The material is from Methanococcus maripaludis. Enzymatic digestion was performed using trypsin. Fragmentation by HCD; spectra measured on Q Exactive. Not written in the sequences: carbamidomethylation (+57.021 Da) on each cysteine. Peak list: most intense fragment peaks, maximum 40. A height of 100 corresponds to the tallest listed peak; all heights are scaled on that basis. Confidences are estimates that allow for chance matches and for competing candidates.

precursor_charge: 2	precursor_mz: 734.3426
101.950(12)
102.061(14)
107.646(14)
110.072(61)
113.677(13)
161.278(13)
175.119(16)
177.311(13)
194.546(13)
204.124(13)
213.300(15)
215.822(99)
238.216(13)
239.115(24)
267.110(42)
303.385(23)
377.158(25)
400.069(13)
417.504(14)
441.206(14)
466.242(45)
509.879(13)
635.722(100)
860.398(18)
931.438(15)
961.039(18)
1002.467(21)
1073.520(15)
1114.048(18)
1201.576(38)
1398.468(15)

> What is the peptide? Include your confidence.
{"HEQAAAHAADGYAR": "confident"}

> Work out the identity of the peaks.
imm H 110.072, y1 175.119, a2 239.115, b2 267.110, b3-H2O 377.158, y4 466.242, y8 860.398, y9 931.438, y10 1002.467, y11 1073.520, y12 1201.576

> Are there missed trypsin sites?
No missed sites.